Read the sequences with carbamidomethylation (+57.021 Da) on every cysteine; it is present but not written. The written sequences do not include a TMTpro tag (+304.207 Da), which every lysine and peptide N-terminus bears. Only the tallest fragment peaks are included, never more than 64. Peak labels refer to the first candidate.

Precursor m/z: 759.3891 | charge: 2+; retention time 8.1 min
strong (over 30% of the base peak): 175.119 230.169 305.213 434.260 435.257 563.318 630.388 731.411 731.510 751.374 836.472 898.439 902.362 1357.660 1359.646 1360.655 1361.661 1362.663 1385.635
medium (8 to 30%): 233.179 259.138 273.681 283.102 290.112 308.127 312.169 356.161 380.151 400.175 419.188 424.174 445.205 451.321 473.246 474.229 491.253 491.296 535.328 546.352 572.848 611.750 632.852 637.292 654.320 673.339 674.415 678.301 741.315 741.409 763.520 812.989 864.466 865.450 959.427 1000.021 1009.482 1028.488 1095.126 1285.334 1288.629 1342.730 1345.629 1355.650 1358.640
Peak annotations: 175.119 is y1, 751.374 is b3, 898.439 is y8, 305.213 is intact tag, 637.292 is y6-NH3, 259.138 is y2-NH3, 473.246 is y5-H2O, 864.466 is b4, 491.296 is b1, 1009.482 is y9-H2O, 491.253 is y5, 474.229 is y5-NH3, 654.320 is y6
Putative IDs:
- WEMIYSGATR [0.99]
PTMs: only the fixed ones; Calculated monoisotopic mass: 1516.7669 Da; Bonds covered: 6 of 9; Protein match: Fibronectin type-III domain-containing protein 3A (FNDC3A, Q9Y2H6); Organism: Homo sapiens; Residues the ladder does not order: S6-T9

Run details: The sample under study is from Homo sapiens. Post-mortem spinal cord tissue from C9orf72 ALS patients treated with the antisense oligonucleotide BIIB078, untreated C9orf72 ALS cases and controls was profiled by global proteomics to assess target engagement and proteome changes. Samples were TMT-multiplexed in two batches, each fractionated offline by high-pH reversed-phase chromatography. Sample conditions: run type: fraction series; material: spinal cord tissue; extract: high-pH reversed-phase peptide fraction; fraction: 05. Enzyme used for proteolysis: trypsin. MS instrument: Orbitrap Astral | fragmentation: HCD.